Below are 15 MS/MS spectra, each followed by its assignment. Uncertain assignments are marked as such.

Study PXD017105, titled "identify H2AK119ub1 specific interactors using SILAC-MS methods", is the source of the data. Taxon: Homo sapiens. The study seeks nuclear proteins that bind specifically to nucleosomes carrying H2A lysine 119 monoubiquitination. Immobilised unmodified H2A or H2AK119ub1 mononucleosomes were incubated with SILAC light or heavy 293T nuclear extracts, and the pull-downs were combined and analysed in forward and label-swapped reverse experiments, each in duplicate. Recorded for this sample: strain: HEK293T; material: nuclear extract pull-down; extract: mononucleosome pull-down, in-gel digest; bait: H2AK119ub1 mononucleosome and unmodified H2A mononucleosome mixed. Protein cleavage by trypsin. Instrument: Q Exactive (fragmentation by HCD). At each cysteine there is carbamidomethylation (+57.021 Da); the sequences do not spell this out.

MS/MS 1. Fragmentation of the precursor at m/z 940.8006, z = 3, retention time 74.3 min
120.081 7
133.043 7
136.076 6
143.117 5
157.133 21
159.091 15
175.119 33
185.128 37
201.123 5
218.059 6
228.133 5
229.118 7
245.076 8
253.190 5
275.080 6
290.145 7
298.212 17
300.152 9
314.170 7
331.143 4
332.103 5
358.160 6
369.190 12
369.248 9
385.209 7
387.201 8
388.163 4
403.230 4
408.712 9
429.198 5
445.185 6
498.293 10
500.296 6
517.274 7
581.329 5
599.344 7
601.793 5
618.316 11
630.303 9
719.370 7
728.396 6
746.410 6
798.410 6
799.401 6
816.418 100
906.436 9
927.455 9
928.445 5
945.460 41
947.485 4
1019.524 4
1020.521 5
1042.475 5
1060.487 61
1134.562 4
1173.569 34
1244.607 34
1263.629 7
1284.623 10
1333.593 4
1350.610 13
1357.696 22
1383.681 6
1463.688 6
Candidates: {"LALAETFCLNCGIIALDEPTTNLDR": "very strong"}
Neutral mass: 2819.380 Da
Identified fragments:
- 120.08: imm(F)
- 133.04: imm(C(cam))
- 157.13: a2
- 175.12: y1
- 185.13: b2
- 201.12: internal LD-CO
- 218.06: internal CG
- 228.13: internal LN
- 229.12: internal LD
- 245.08: internal DE
- 275.08: internal NC
- 290.15: y2
- 298.21: b3
- 300.15: internal ALD
- 314.17: internal LAE
- 331.14: internal CGI
- 332.10: internal NCG
- 358.16: internal LDE
- 369.25: b4
- 385.21: internal ALAE
- 388.16: internal CLN
- 403.23: y3
- 408.71: y7++
- 429.20: internal ALDE
- 445.19: internal LNCG
- 498.29: b5
- 517.27: y4
- 581.33: b6-H2O
- 599.34: b6
- 618.32: y5
- 719.37: y6
- 728.40: b7-H2O
- 746.41: b7
- 798.41: y7-H2O
- 799.40: y7-NH3
- 816.42: y7
- 906.44: b8
- 927.46: y8-H2O
- 928.45: y8-NH3
- 945.46: y8
- 1019.52: b9
- 1020.52: b9 iso1
- 1042.48: y9-H2O
- 1060.49: y9
- 1173.57: y10
- 1244.61: y11
- 1333.59: b12-NH3
- 1350.61: b12
- 1357.70: y12
- 1463.69: b13

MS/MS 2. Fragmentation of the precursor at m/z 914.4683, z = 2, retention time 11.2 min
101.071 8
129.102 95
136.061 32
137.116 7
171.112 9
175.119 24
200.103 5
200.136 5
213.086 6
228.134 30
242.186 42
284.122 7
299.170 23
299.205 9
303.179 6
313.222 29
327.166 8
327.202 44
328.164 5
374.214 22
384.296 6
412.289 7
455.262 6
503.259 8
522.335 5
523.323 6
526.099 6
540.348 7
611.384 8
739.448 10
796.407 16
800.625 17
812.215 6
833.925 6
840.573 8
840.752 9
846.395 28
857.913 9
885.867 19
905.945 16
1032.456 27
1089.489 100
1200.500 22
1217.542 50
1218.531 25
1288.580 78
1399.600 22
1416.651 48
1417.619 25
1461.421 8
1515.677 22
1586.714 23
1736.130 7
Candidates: {"LKAVQAQGGESQQEAQR": "very strong"}
Neutral mass: 1826.922 Da
Identified fragments:
- 101.07: imm(Q)
- 171.11: internal AV
- 175.12: y1
- 200.10: internal QA
- 228.13: internal VQ
- 242.19: b2
- 299.17: internal AVQ
- 299.21: internal KAV
- 303.18: y2
- 313.22: b3
- 374.21: y3
- 384.30: a4
- 412.29: b4
- 503.26: y4
- 522.34: b5-H2O
- 523.32: b5-NH3
- 540.35: b5
- 611.38: b6
- 739.45: b7
- 846.40: y7
- 857.91: y16++
- 905.95: precursor-NH3++
- 1032.46: y9
- 1089.49: y10
- 1217.54: y11
- 1288.58: y12
- 1399.60: y13-NH3
- 1416.65: y13

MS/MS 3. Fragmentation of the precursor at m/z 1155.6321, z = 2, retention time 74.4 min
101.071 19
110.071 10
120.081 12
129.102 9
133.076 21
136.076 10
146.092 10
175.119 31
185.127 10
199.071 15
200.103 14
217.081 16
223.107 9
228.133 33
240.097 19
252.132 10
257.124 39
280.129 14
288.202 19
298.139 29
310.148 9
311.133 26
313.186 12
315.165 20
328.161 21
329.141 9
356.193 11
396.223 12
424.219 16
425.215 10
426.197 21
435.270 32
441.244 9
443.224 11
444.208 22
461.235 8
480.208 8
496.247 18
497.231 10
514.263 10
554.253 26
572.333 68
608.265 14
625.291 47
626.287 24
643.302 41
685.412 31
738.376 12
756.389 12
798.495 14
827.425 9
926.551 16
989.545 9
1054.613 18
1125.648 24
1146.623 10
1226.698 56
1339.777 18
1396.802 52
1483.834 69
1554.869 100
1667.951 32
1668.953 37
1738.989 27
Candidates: {"ESVQQAIASGITAQQIIHFLR": "very strong"}
Neutral mass: 2309.250 Da
Identified fragments:
- 101.07: imm(Q)
- 110.07: imm(H)
- 120.08: imm(F)
- 175.12: y1
- 185.13: internal AI
- 199.07: b2-H2O
- 200.10: internal QA
- 217.08: b2
- 228.13: internal VQ
- 257.12: internal QQ
- 288.20: y2
- 298.14: b3-H2O
- 313.19: internal QAI
- 315.17: internal SVQ
- 328.16: internal QQA
- 356.19: internal VQQ
- 426.20: b4-H2O
- 435.27: y3
- 441.24: internal QQAI
- 443.22: internal SVQQ
- 444.21: b4
- 554.25: b5-H2O
- 572.33: y4
- 625.29: b6-H2O
- 643.30: b6
- 685.41: y5
- 738.38: b7-H2O
- 756.39: b7
- 798.50: y6
- 827.43: b8
- 926.55: y7
- 989.55: y18-NH3++
- 1054.61: y8
- 1125.65: y9
- 1146.62: precursor-H2O++
- 1226.70: y10
- 1339.78: y11
- 1396.80: y12
- 1483.83: y13
- 1554.87: y14
- 1667.95: y15
- 1668.95: y15 iso1
- 1738.99: y16

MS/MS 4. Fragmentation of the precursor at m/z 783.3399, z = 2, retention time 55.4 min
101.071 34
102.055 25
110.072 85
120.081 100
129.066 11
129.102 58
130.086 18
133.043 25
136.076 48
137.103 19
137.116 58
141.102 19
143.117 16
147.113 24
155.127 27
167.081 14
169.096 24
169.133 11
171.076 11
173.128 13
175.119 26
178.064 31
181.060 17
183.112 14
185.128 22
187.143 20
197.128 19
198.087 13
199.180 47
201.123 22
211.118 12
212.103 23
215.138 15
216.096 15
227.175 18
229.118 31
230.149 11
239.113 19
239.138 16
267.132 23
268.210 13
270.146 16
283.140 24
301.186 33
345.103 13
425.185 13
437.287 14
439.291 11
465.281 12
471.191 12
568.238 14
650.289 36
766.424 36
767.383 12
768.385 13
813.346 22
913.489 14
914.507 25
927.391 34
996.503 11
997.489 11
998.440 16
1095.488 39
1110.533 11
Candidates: {"(-17.03)-QMLDPANYGTGMER": "strong"}
Neutral mass: 1564.665 Da
Identified fragments:
- 101.07: imm(Q)
- 102.06: imm(E)
- 136.08: imm(Y)
- 175.12: y1
- 471.19: b4
- 568.24: b5
- 650.29: y6
- 813.35: y7
- 927.39: y8
- 998.44: y9
- 1095.49: y10

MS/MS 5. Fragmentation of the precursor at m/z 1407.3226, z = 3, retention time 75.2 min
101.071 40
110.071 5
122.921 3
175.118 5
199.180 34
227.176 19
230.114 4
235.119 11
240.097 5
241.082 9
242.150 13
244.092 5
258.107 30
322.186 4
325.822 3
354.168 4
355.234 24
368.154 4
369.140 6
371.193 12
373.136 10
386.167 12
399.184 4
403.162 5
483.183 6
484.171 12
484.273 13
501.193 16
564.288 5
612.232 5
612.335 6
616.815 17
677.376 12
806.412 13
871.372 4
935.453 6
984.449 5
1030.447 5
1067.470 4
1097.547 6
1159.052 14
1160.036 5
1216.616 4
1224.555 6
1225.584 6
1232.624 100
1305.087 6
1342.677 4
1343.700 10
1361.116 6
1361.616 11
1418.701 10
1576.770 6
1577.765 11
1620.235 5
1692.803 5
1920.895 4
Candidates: {"LLQEQDQELCEILCMPHYDIDSASVPSLEELNQFR": "very strong"}
Neutral mass: 4218.946 Da
Identified fragments:
- 101.07: imm(Q)
- 110.07: imm(H)
- 175.12: y1
- 199.18: a2
- 227.18: b2
- 230.11: internal QE-CO
- 235.12: internal PH
- 240.10: internal QE-H2O
- 242.15: internal LQ
- 244.09: internal QD
- 258.11: internal QE
- 322.19: y2
- 355.23: b3
- 368.15: internal QEQ-H2O
- 371.19: internal LQE
- 373.14: internal EQD
- 386.17: internal QEQ
- 403.16: internal ELC
- 484.27: b4
- 501.19: internal QEQD
- 564.29: y4
- 612.34: b5
- 616.82: y10++
- 677.38: y5
- 806.41: y6
- 935.45: y7
- 984.45: b8
- 1097.55: b9
- 1159.05: y20++
- 1224.56: y21++
- 1232.62: y10
- 1361.12: y23++
- 1361.62: y23++ iso1
- 1418.70: y12
- 1576.77: y14
- 1577.77: y14 iso1

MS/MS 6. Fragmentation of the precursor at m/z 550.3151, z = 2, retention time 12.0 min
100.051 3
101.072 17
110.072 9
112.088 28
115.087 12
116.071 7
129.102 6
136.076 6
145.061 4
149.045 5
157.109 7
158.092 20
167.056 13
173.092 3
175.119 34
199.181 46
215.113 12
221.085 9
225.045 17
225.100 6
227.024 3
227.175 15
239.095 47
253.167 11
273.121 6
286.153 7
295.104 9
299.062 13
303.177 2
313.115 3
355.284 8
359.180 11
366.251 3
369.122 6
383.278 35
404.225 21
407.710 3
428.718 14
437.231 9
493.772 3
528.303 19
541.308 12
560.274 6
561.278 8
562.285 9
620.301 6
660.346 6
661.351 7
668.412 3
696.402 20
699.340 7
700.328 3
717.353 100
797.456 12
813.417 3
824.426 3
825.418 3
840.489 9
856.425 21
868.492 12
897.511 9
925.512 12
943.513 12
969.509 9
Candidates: {"IIRPSETAGR": "very strong"}
Neutral mass: 1098.616 Da
Identified fragments:
- 112.09: imm(R-NH3)
- 157.11: y1-H2O
- 158.09: y1-NH3
- 173.09: internal TA
- 175.12: y1
- 199.18: a2
- 215.11: y2-NH3
- 227.18: b2
- 286.15: y3-NH3
- 303.18: y3
- 355.28: a3
- 359.18: y7++
- 366.25: b3-NH3
- 383.28: b3
- 404.23: y4
- 428.72: y8-NH3++
- 437.23: y8++
- 493.77: y9++
- 541.31: precursor-H2O++
- 620.30: y6
- 668.41: a6
- 696.40: b6
- 699.34: y7-H2O
- 700.33: y7-NH3
- 717.35: y7
- 797.46: b7
- 840.49: a8
- 856.43: y8-NH3
- 868.49: b8
- 897.51: a9
- 925.51: b9
- 969.51: y9-NH3

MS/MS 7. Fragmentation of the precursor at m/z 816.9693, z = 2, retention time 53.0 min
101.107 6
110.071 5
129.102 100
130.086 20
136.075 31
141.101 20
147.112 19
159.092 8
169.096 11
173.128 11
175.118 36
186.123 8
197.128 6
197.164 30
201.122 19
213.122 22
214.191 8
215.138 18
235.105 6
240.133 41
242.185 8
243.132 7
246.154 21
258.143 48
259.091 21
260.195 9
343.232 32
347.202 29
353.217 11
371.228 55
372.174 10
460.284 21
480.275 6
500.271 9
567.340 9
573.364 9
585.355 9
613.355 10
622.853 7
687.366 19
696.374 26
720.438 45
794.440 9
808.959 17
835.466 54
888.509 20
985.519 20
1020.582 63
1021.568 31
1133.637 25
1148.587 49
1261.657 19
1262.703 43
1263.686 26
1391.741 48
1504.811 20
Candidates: {"KLELEAYAGVISALR": "strong"}
Neutral mass: 1631.924 Da
Identified fragments:
- 101.11: a1
- 136.08: imm(Y)
- 175.12: y1
- 214.19: a2
- 242.19: b2
- 343.23: a3
- 353.22: b3-H2O
- 371.23: b3
- 372.17: internal ELE
- 585.36: a5
- 613.36: b5
- 622.85: y12-H2O++
- 687.37: y13-H2O++
- 696.37: y13++
- 1020.58: y10
- 1262.70: y12
- 1391.74: y13
- 1504.81: y14

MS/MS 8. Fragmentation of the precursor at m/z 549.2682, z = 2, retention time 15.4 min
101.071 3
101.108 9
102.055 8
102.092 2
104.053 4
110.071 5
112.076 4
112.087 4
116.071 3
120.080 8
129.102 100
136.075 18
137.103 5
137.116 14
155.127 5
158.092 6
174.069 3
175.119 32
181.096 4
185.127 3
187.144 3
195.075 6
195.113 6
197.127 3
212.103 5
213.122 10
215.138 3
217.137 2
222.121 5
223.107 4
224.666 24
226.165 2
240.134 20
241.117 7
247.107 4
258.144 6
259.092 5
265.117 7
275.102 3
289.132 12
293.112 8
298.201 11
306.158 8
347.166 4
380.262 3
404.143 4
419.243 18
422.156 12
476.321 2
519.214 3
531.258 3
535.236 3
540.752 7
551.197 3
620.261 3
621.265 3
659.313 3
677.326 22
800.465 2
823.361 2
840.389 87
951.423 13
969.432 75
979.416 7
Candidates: {"KEYEEIMR": "very strong"}
Neutral mass: 1096.522 Da
Identified fragments:
- 101.11: a1
- 102.06: imm(E)
- 104.05: imm(M)
- 112.09: imm(R-NH3)
- 136.08: imm(Y)
- 158.09: y1-NH3
- 175.12: y1
- 240.13: b2-H2O
- 241.12: b2-NH3
- 258.14: b2
- 259.09: internal EE
- 265.12: internal EY-CO
- 275.10: internal EY-H2O
- 289.13: y2-NH3
- 293.11: internal EY
- 306.16: y2
- 404.14: internal EYE-H2O
- 419.24: y3
- 422.16: internal EYE
- 531.26: y4-NH3
- 535.24: internal YEEI
- 540.75: precursor-NH3++
- 551.20: internal EYEE
- 659.31: y5-H2O
- 677.33: y5
- 823.36: y6-NH3
- 840.39: y6
- 951.42: y7-H2O
- 969.43: y7

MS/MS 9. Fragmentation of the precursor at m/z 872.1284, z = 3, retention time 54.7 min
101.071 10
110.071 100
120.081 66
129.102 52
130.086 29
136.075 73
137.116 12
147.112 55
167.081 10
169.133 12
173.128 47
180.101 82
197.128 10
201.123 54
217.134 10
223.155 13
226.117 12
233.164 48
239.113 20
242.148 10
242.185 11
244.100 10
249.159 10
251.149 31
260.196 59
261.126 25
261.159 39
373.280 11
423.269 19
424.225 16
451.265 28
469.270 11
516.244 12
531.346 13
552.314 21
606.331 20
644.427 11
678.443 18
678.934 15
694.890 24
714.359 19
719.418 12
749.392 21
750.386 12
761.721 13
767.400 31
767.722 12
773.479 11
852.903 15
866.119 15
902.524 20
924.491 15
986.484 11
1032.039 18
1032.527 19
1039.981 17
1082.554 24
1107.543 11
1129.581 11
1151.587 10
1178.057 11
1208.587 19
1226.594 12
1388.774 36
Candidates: {"TVLHTGSAPSSSTPFNKEELSAILK": "very strong"}
Neutral mass: 2613.363 Da
Identified fragments:
- 110.07: imm(H)
- 120.08: imm(F)
- 129.10: y1-H2O
- 130.09: y1-NH3
- 147.11: y1
- 173.13: a2
- 201.12: b2
- 217.13: b4-H2O++
- 223.16: internal LH-CO
- 239.11: internal HT
- 242.19: y2-H2O
- 251.15: internal LH
- 260.20: y2
- 373.28: y3
- 423.27: a4
- 451.27: b4
- 531.35: y5
- 552.31: b5
- 644.43: y6
- 694.89: y12++
- 749.39: b8-H2O
- 767.40: b8
- 767.72: y22+++
- 773.48: y7
- 866.12: precursor-H2O+++
- 902.52: y8
- 924.49: y17++
- 1032.04: y20++
- 1082.55: y21++
- 1107.54: b12-H2O
- 1208.59: b13-H2O
- 1226.59: b13
- 1388.77: y12

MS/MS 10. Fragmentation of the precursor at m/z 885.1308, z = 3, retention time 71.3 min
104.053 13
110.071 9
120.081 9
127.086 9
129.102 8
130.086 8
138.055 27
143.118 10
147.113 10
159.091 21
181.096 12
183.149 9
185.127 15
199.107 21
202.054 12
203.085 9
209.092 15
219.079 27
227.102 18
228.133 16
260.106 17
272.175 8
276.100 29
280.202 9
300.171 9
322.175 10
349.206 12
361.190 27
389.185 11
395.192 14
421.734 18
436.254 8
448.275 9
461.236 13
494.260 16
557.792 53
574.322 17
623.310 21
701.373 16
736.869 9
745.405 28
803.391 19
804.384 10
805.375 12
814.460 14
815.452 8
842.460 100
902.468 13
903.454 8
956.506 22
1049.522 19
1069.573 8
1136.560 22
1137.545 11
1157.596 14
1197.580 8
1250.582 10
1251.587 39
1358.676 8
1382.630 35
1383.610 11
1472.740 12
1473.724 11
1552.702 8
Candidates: {"EPLPPIQQHIWNMLNPPAEVTTK": "strong"}
Neutral mass: 2652.371 Da
Identified fragments:
- 104.05: imm(M)
- 110.07: imm(H)
- 129.10: y1-H2O
- 130.09: y1-NH3
- 147.11: y1
- 159.09: imm(W)
- 199.11: a2
- 209.09: b2-H2O
- 227.10: b2
- 322.18: b3-H2O
- 349.21: y3
- 395.19: internal PPAE
- 421.73: y8++
- 436.25: internal PPIQ
- 448.28: y4
- 494.26: internal PPAEV
- 701.37: internal PPIQQH
- 745.41: y7
- 842.46: y8
- 956.51: y9
- 1069.57: y10
- 1157.60: y20++

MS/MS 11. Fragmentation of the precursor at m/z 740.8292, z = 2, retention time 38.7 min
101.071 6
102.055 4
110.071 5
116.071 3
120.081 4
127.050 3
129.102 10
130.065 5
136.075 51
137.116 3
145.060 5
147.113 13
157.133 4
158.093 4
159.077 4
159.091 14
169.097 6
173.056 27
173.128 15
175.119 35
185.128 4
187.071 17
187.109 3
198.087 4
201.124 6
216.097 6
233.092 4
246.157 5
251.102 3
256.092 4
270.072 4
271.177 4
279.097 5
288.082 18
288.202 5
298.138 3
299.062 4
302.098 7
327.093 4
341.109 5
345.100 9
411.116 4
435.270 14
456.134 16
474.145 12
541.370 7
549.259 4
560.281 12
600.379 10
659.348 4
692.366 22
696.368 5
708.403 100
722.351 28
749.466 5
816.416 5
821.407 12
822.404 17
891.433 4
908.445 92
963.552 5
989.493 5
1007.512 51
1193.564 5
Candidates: {"DGDGEVSEQEFLR": "very strong"}
Neutral mass: 1479.644 Da
Identified fragments:
- 101.07: imm(Q)
- 102.06: imm(E)
- 120.08: imm(F)
- 145.06: a2
- 158.09: y1-NH3
- 159.08: internal GE-CO
- 169.10: internal VS-H2O
- 173.06: b2
- 175.12: y1
- 187.07: internal GE
- 187.11: internal VS
- 270.07: b3-H2O
- 271.18: y2-NH3
- 288.08: b3
- 288.20: y2
- 302.10: internal DGE
- 327.09: b4-H2O
- 345.10: b4
- 435.27: y3
- 456.13: b5-H2O
- 474.15: b5
- 692.37: y5
- 821.41: y6
- 908.45: y7
- 989.49: y8-H2O
- 1007.51: y8
- 1193.56: y10

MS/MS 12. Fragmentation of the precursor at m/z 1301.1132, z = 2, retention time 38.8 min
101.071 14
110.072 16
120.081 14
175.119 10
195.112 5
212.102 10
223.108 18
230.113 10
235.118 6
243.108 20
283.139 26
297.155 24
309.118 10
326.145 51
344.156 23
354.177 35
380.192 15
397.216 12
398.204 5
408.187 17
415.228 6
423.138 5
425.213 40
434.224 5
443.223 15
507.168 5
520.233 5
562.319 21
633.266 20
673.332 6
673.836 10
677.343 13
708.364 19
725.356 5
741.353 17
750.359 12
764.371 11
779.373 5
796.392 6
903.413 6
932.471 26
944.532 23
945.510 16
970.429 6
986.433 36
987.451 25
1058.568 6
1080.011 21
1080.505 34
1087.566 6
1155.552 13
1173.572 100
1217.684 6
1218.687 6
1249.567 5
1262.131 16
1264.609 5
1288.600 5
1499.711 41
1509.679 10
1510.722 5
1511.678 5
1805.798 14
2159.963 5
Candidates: {"GGQTVPGQAPLCFDPGSPASDKTEGK": "strong"}
Neutral mass: 2600.212 Da
Identified fragments:
- 101.07: imm(Q)
- 120.08: imm(F)
- 243.11: b3
- 283.14: internal PGQ
- 297.16: internal QAP
- 326.15: b4-H2O
- 344.16: b4
- 354.18: internal PGQA
- 415.23: a5
- 425.21: b5-H2O
- 434.22: y4
- 443.22: b5
- 562.32: y5
- 633.27: internal PLCFD
- 677.34: y6
- 725.36: b8
- 764.37: y7
- 779.37: b9-NH3
- 796.39: b9
- 903.41: y17++
- 932.47: y9
- 1080.01: y21++
- 1080.51: y21++ iso1
- 1155.55: y12-H2O
- 1173.57: y12
- 1288.60: y13

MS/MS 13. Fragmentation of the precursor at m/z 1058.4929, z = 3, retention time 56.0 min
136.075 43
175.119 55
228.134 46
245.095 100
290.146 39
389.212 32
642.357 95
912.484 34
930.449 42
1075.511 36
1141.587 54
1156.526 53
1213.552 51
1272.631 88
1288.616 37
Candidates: {"TSVVFHQLGTAMPM(+15.99)SVEEGPECQGPVVDR": "moderate", "TSVVFHQLGTAM(+15.99)PMSVEEGPECQGPVVDR": "very weak"}
The fragments leave the site open.
Neutral mass: 3172.457 Da
Identified fragments (top candidate):
- 175.12: y1
- 245.10: internal PM(+15.99)
- 290.15: y2
- 389.21: y3
- 642.36: y6
- 912.48: b8
- 930.45: y8
- 1141.59: b11
- 1156.53: y10
- 1213.55: y11
- 1272.63: b12

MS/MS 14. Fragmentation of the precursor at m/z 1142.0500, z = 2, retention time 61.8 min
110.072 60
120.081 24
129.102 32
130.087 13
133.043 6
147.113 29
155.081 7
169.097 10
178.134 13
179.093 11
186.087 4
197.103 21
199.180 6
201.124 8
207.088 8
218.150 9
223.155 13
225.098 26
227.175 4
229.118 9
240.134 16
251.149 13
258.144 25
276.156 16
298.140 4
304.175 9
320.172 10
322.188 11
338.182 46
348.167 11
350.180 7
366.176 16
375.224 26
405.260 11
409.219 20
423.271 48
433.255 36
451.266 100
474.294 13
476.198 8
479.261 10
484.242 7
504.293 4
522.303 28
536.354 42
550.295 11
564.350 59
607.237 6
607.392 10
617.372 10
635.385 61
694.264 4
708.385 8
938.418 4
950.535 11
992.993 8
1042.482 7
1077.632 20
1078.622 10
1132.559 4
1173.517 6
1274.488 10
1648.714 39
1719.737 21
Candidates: {"ILSHIAPAFCMSSCSFVVEK": "very strong"}
Neutral mass: 2282.085 Da
Identified fragments:
- 110.07: imm(H)
- 120.08: imm(F)
- 129.10: y1-H2O
- 130.09: y1-NH3
- 133.04: imm(C(cam))
- 147.11: y1
- 169.10: internal AP
- 197.10: internal SH-CO
- 199.18: a2
- 201.12: internal LS
- 207.09: internal SH-H2O
- 223.16: internal HI-CO
- 225.10: internal SH
- 227.18: b2
- 229.12: internal VE
- 240.13: internal APA
- 251.15: internal HI
- 258.14: y2-H2O
- 276.16: y2
- 320.17: internal LSH-H2O
- 322.19: internal HIA
- 338.18: internal LSH
- 375.22: y3
- 409.22: internal SHIA
- 423.27: a4
- 433.26: b4-H2O
- 451.27: b4
- 474.29: y4
- 476.20: internal PAFC
- 536.35: a5
- 564.35: b5
- 607.24: internal PAFCM
- 607.39: a6
- 617.37: b6-H2O
- 635.39: b6
- 694.26: internal PAFCMS
- 708.39: y6
- 938.42: y8-NH3
- 950.54: b9
- 1042.48: y9
- 1173.52: y10
- 1648.71: y14
- 1719.74: y15

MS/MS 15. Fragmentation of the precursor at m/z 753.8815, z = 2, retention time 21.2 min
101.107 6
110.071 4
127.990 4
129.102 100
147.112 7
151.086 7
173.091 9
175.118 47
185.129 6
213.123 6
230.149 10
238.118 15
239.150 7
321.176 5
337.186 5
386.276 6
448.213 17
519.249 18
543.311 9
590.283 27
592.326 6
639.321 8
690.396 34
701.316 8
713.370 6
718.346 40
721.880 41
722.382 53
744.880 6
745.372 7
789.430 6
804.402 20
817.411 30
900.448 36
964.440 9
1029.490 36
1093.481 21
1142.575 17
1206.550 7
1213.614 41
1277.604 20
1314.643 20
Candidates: {"KTALEM(+15.99)VQAAGTDR": "very strong"}
Neutral mass: 1505.748 Da
Identified fragments:
- 101.11: a1
- 173.09: internal TA
- 175.12: y1
- 185.13: internal AL
- 213.12: b2-NH3
- 230.15: b2
- 448.21: y4
- 519.25: y5
- 543.31: b5
- 590.28: y6
- 701.32: y7-NH3
- 718.35: y7
- 721.88: precursor-CH4SO++
- 722.38: precursor-CH4SO++ iso1
- 744.88: precursor-H2O++
- 745.37: precursor-NH3++
- 817.41: y8
- 900.45: b8-NH3
- 964.44: y9
- 1029.49: y10-CH4SO
- 1093.48: y10
- 1142.58: y11-CH4SO
- 1213.61: y12-CH4SO
- 1277.60: y12
- 1314.64: b13-H2O